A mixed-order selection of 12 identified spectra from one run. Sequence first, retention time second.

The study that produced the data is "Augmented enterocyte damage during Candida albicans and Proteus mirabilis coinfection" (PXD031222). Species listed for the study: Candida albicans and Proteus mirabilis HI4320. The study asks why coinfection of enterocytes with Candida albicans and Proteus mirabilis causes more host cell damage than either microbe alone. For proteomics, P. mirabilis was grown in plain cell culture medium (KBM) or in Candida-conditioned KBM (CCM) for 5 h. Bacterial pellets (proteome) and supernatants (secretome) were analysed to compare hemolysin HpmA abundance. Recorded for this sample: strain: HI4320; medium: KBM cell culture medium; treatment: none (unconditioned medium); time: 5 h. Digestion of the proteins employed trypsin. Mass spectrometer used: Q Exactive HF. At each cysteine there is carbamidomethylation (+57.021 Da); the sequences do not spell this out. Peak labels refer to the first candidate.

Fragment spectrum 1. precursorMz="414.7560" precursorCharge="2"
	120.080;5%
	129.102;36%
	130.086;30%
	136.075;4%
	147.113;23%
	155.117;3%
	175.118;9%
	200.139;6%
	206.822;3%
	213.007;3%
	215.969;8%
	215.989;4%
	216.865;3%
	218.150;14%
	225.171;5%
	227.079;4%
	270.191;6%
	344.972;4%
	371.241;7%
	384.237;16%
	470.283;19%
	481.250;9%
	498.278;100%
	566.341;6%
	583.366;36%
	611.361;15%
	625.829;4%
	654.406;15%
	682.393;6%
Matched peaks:
147.113,y1
218.150,y2
270.191,b2
384.237,b3
498.278,b4
611.361,b5
682.393,b6
129.102,y1-H2O
130.086,y1-NH3
200.139,y2-H2O
481.250,b4-NH3
470.283,a4
583.366,a5
654.406,a6
Call: RLNNIAK, 99%
Elution time: 17.0 minutes

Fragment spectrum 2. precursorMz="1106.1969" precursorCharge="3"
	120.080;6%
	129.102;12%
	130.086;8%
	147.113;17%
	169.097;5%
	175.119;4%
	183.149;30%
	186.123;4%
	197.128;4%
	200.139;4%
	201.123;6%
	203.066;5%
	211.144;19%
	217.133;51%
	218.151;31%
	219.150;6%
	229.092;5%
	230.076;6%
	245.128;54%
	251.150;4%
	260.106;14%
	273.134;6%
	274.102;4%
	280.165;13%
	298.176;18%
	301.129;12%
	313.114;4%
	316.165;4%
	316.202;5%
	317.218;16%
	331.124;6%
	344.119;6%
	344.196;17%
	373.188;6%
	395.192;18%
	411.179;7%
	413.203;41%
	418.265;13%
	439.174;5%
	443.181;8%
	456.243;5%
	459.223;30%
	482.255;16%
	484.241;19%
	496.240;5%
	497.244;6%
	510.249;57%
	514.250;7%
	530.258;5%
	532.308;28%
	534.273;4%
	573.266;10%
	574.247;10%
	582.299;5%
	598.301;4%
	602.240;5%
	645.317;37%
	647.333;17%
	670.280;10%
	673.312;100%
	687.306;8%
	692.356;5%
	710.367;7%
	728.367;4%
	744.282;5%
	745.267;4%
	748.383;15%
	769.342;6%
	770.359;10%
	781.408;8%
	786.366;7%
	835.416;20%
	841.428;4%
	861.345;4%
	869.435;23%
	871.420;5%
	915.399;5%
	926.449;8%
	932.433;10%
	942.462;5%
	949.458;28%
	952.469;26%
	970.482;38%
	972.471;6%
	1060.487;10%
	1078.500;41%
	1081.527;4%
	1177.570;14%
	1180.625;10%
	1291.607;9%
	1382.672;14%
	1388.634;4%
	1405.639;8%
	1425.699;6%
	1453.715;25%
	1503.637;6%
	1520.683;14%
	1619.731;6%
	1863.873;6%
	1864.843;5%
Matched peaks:
147.113,y1
218.151,y2
317.218,y3
418.265,y4
532.308,y5
647.333,y6
748.383,y7
835.416,y8
949.458,y9
1078.500,y10
1177.570,y11
1291.607,y12
1405.639,y13
1520.683,y14
1619.731,y15
1863.873,y17
932.433,y17 2+
260.106,b2
373.188,b3
510.249,b4
673.312,b5
770.359,b6
869.435,b7
970.482,b8
534.273,b9 2+
1180.625,b10
1382.672,b12
1453.715,b13
129.102,y1-H2O
130.086,y1-NH3
200.139,y2-H2O
201.123,y2-NH3
1060.487,y10-H2O
1388.634,y13-NH3
1503.637,y14-NH3
952.469,b8-H2O
482.255,a4
645.317,a5
169.097,AP internal
183.149,PI-CO internal
197.128,PV internal
203.066,SD internal
211.144,PI internal
217.133,PF-CO internal
229.092,NN internal
230.076,DN internal
245.128,PF internal
251.150,IH internal
273.134,HY-CO internal
274.102,SDA internal
280.165,PVT-H2O internal
298.176,PVT internal
301.129,HY internal
313.114,ENS-H2O internal
316.165,APF internal
331.124,ENS internal
344.119,DNN internal
344.196,PFV internal
411.179,CIH internal
413.203,PISD internal
459.223,PFVD internal
484.241,PISDA internal
573.266,PFVDN internal
574.247,CIHY internal
687.306,PFVDNN internal
120.080,imm. F
Call: VCIHYPVTPISDAPFVDNNVENSTDNTVAK, 99%
Elution time: 138.5 minutes

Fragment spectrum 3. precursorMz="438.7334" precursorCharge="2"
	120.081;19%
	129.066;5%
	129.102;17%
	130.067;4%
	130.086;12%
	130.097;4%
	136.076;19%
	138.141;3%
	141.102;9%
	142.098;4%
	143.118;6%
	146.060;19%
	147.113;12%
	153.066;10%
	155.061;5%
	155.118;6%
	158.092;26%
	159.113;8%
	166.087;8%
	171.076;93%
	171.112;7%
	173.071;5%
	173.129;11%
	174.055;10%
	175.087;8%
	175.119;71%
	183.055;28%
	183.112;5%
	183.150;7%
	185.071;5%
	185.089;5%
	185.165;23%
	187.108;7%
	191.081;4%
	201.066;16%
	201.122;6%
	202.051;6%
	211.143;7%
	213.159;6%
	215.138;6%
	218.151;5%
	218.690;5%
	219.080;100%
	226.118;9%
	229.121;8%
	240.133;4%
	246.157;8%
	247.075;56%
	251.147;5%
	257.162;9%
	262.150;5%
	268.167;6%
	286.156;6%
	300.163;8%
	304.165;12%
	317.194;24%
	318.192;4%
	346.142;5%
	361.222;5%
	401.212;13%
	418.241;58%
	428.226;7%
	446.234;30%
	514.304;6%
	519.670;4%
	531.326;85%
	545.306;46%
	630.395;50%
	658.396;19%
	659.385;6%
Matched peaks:
175.119,y1
361.222,y3
418.241,y4
531.326,y5
630.395,y6
247.075,b2
346.142,b3
158.092,y1-NH3
257.162,y2-NH3
401.212,y4-NH3
514.304,y5-NH3
219.080,a2
143.118,IG-CO internal
159.113,SV-CO internal
171.112,IG internal
185.165,VI-CO internal
187.108,SV internal
213.159,VI internal
Call: DMVIGSVR, 98%
Elution time: 42.0 minutes

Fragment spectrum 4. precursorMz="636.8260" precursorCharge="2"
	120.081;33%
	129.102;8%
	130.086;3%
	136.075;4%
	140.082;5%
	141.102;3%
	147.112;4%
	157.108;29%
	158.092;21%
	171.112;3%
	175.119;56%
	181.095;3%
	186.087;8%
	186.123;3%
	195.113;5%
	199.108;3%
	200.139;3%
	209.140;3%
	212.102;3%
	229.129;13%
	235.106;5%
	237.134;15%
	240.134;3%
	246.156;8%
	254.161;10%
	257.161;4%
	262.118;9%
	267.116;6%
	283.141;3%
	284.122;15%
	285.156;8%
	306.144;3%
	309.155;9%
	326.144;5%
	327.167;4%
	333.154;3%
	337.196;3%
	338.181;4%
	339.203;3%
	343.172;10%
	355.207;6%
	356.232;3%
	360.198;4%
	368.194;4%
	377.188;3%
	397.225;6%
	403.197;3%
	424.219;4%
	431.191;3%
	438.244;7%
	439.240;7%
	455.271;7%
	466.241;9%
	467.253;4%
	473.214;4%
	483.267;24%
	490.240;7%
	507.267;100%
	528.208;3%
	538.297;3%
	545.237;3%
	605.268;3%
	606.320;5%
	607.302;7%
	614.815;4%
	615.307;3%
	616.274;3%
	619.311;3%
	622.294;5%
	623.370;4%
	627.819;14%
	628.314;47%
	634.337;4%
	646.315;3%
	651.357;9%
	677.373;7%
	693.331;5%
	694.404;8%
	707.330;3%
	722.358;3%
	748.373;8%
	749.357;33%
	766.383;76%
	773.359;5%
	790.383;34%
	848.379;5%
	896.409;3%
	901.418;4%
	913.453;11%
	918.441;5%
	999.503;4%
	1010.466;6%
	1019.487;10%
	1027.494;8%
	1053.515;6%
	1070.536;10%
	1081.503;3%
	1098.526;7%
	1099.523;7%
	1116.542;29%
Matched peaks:
175.119,y1
246.156,y2
360.198,y3
507.267,y4
622.294,y5
693.331,y6
790.383,y7
918.441,y8
1019.487,y9
1116.542,y10
254.161,b2
355.207,b3
483.267,b4
651.357,b6
766.383,b7
913.453,b8
1027.494,b9
1098.526,b10
157.108,y1-H2O
158.092,y1-NH3
229.129,y2-NH3
343.172,y3-NH3
490.240,y4-NH3
605.268,y5-NH3
773.359,y7-NH3
901.418,y8-NH3
1099.523,y10-NH3
237.134,b2-NH3
337.196,b3-H2O
338.181,b3-NH3
466.241,b4-NH3
748.373,b7-H2O
749.357,b7-NH3
1010.466,b9-NH3
1081.503,b10-NH3
455.271,a4
999.503,a9
1070.536,a10
627.819,precursor-H2O 2+
628.314,precursor-NH3 2+
171.112,PT-CO internal
181.095,PT-H2O internal
186.087,NA internal
199.108,PT internal
262.118,FN internal
284.122,PAD internal
309.155,PTQ-H2O internal
327.167,PTQ internal
333.154,FNA internal
424.219,PTQP internal
431.191,PADF internal
545.237,PADFN internal
616.274,PADFNA internal
120.081,imm. F
Call: RPTQPADFNAR, 99%
Elution time: 20.3 minutes

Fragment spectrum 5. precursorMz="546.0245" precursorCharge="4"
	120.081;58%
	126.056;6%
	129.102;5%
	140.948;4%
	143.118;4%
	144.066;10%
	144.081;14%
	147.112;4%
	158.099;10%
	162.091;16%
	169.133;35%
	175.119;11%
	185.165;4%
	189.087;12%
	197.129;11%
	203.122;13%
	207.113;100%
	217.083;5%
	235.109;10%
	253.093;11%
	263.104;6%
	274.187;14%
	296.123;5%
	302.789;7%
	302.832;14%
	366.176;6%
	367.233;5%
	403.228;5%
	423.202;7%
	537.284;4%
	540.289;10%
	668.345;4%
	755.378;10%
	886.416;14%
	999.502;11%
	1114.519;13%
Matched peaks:
175.119,y1
274.187,y2
403.228,y3
540.289,y4
668.345,y5
755.378,y6
886.416,y7
999.502,y8
1114.519,y9
235.109,b2
207.113,a2
169.133,PV-CO internal
189.087,DT-CO internal
197.129,PV internal
217.083,DT internal
253.093,HD internal
263.104,FD internal
366.176,LHD internal
367.233,PVLG internal
120.081,imm. F
Call: SFDTPVLGLHDLMSQHEVR, 99%
Elution time: 128.2 minutes

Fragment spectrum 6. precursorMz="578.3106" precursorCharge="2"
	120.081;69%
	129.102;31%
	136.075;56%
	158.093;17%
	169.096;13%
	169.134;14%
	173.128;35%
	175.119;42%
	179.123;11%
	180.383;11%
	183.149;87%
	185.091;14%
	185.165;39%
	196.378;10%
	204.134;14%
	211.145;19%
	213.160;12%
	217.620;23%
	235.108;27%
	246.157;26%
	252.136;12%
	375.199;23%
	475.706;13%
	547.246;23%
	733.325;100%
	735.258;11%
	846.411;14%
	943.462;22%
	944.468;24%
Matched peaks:
175.119,y1
246.157,y2
375.199,y3
547.246,y5
733.325,y6
846.411,y7
943.462,y8
213.160,b2
158.093,y1-NH3
185.165,a2
944.468,y8 M+1
Call: VLPIWGDEAR, 99%
Elution time: 85.7 minutes

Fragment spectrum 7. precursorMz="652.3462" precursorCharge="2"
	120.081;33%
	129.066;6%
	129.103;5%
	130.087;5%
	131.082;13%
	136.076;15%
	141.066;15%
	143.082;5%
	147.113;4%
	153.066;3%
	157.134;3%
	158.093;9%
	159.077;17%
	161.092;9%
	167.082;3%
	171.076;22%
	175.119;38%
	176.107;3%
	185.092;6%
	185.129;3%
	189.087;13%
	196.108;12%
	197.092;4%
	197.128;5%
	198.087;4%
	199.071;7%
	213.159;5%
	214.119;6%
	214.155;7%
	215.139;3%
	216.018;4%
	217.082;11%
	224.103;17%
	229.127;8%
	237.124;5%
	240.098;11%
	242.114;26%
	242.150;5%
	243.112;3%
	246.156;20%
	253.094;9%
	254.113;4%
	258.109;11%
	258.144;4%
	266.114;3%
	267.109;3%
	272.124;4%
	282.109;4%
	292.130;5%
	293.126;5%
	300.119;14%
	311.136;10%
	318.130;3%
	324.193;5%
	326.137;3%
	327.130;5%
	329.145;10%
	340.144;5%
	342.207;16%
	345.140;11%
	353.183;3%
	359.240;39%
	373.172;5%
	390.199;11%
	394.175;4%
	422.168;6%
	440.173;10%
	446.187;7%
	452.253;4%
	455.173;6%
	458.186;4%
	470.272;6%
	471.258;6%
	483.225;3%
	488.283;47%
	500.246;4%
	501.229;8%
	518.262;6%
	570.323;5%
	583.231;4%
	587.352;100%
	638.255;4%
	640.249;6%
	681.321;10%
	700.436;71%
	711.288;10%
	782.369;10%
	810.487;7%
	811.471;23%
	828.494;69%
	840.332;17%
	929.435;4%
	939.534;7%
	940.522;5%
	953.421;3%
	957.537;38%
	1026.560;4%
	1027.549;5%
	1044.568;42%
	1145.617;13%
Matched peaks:
175.119,y1
246.156,y2
359.240,y3
488.283,y4
587.352,y5
700.436,y6
828.494,y7
957.537,y8
1044.568,y9
1145.617,y10
159.077,b2
158.093,y1-NH3
229.127,y2-NH3
470.272,y4-H2O
471.258,y4-NH3
570.323,y5-NH3
810.487,y7-H2O
811.471,y7-NH3
939.534,y8-H2O
1026.560,y9-H2O
1027.549,y9-NH3
141.066,b2-H2O
242.114,b3-H2O
329.145,b4-H2O
458.186,b5-H2O
131.082,a2
157.134,LA-CO internal
161.092,TS-CO internal
171.076,TS-H2O internal
185.129,LA internal
189.087,TS internal
199.071,SE-H2O internal
213.159,IV internal
214.155,QI-CO internal
217.082,SE internal
240.098,EQ-H2O internal
242.150,QI internal
258.109,EQ internal
300.119,TSE-H2O internal
318.130,TSE internal
327.130,SEQ-H2O internal
345.140,SEQ internal
446.187,TSEQ internal
Call: GTTSEQIVELAR, 99%
Further peaks fit a co-eluting peptide: AMHDQGAELAFTYQNEK [z=3] - y1 147.113, b3 340.144, y3 390.199, b4 455.173, b5 583.231, b6 640.249, y5 681.321, b7 711.288, y6 782.369, b8 840.332, y7 929.435, b9 953.421
Elution time: 56.8 minutes

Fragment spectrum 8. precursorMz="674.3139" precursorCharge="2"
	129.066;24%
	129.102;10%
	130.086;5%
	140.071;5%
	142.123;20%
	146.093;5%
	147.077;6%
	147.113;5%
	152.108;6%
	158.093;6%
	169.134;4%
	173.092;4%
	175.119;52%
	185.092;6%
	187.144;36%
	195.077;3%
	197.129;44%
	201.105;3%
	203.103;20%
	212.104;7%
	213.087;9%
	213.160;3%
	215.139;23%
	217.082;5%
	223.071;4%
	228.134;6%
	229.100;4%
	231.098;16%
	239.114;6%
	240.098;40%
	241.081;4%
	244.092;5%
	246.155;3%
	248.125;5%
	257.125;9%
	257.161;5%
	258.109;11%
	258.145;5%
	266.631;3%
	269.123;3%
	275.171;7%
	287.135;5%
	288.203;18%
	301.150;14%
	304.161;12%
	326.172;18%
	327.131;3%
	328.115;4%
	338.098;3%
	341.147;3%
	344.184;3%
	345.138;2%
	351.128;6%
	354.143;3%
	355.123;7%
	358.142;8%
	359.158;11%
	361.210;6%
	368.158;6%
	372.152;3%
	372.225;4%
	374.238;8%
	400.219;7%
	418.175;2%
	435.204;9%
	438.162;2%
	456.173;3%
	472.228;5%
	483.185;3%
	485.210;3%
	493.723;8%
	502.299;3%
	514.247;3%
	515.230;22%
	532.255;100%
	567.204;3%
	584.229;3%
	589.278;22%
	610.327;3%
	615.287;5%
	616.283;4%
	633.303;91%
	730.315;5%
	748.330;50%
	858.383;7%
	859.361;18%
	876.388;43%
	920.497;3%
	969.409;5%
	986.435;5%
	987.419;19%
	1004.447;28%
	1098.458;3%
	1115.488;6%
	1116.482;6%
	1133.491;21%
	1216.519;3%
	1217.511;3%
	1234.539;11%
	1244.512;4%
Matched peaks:
175.119,y1
304.161,y2
435.204,y3
532.255,y4
633.303,y5
748.330,y6
876.388,y7
1004.447,y8
1133.491,y9
1234.539,y10
215.139,b2
344.184,b3
158.093,y1-NH3
287.135,y2-NH3
418.175,y3-NH3
514.247,y4-H2O
515.230,y4-NH3
615.287,y5-H2O
616.283,y5-NH3
730.315,y6-H2O
858.383,y7-H2O
859.361,y7-NH3
986.435,y8-H2O
987.419,y8-NH3
493.723,y8-H2O 2+
1115.488,y9-H2O
1216.519,y10-H2O
1217.511,y10-NH3
197.129,b2-H2O
326.172,b3-H2O
187.144,a2
201.105,PM-CO internal
203.103,TE-CO internal
213.087,TE-H2O internal
217.082,DT internal
229.100,PM internal
231.098,TE internal
240.098,EQ-H2O internal
244.092,QD internal
257.125,QQ internal
258.109,EQ internal
341.147,TEQ-H2O internal
358.142,PME internal
359.158,TEQ internal
372.152,QQD internal
1116.482,y9-H2O M+1
Call: ITEQQDTPMER, 99%
Elution time: 21.9 minutes

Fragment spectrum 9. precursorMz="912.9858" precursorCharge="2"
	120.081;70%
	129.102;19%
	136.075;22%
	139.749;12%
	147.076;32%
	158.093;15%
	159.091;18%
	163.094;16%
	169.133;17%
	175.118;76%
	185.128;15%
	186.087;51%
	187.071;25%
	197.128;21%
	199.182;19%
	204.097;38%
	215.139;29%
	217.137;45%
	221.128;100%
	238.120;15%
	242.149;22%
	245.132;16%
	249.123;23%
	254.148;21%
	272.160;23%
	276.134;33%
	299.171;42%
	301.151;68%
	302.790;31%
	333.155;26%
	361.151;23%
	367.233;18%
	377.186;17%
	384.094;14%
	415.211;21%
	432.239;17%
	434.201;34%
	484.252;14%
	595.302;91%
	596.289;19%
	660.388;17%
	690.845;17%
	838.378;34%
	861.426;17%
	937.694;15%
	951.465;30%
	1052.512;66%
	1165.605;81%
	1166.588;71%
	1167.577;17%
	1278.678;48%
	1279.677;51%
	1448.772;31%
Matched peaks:
175.118,y1
432.239,y3
595.302,y4
838.378,y6
951.465,y7
1052.512,y8
1165.605,y9
1278.678,y10
1448.772,y12
249.123,b2
377.186,b3
434.201,b4
158.093,y1-NH3
415.211,y3-NH3
221.128,a2
186.087,QG internal
197.128,LT-H2O internal
215.139,LT internal
242.149,LQ internal
276.134,FQ internal
299.171,QGL internal
333.155,FQG internal
120.081,imm. F
136.075,imm. Y
159.091,imm. W
1279.677,y10 M+1
Call: TFQGLILTLQDYWAR, 99%
Elution time: 172.8 minutes

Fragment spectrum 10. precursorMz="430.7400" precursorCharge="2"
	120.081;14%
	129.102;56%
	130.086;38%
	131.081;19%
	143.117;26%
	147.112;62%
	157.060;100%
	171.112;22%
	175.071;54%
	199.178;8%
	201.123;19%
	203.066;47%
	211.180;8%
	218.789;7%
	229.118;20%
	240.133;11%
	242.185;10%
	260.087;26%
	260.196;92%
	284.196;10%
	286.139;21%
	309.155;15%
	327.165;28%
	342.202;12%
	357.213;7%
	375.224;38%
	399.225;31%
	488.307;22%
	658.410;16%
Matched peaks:
147.112,y1
260.196,y2
375.224,y3
488.307,y4
658.410,y6
203.066,b2
260.087,b3
129.102,y1-H2O
130.086,y1-NH3
242.185,y2-H2O
357.213,y3-H2O
175.071,a2
143.117,GL-CO internal
171.112,GL internal
201.123,ID-CO internal
229.118,ID internal
284.196,GLI internal
286.139,DGL internal
342.202,LID internal
399.225,DGLI internal
Call: SDGLIDLK, 99%
Elution time: 51.1 minutes

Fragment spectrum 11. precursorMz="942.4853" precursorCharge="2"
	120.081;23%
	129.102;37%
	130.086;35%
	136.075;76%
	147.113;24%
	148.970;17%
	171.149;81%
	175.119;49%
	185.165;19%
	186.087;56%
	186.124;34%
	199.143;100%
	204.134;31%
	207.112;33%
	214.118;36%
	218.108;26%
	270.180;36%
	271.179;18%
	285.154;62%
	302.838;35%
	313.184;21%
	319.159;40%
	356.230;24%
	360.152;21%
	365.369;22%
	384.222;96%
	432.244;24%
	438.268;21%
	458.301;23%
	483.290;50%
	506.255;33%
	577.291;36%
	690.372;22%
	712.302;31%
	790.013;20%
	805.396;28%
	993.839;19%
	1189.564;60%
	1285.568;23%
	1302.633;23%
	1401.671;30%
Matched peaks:
147.113,y1
506.255,y5
577.291,y6
690.372,y7
805.396,y8
1401.671,y13
199.143,b2
270.180,b3
384.222,b4
483.290,b5
129.102,y1-H2O
130.086,y1-NH3
1285.568,y12-NH3
171.149,a2
356.230,a4
186.087,AN internal
186.124,NV-CO internal
214.118,NV internal
285.154,VAN internal
313.184,NVV internal
360.152,GSSQ internal
Call: VVANVVQTMHDIAGSSQK, 99%
Elution time: 77.2 minutes

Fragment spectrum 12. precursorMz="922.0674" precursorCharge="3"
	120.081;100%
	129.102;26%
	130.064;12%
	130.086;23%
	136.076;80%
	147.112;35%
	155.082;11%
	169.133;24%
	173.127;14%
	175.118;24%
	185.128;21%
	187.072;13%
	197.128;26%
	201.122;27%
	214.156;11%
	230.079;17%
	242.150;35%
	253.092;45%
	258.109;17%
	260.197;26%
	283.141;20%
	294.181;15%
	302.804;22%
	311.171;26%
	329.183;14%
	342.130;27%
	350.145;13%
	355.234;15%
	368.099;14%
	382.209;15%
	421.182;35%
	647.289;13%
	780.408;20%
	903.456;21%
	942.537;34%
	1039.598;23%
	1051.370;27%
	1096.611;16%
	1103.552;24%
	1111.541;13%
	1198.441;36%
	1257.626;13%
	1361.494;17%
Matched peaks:
147.112,y1
260.197,y2
942.537,y9
1039.598,y10
1096.611,y11
253.092,b2
350.145,b3
421.182,b4
647.289,b6
1051.370,b9
1198.441,b10
1361.494,b11
129.102,y1-H2O
130.086,y1-NH3
155.082,GP internal
169.133,PV-CO internal
197.128,PV internal
242.150,AAV internal
294.181,PPV internal
342.130,PED internal
355.234,AAVI internal
120.081,imm. F
136.076,imm. Y
Call: DHPAPEDCEFYM(+15.99)CGPPVMNAAVIK, 99%
Elution time: 132.4 minutes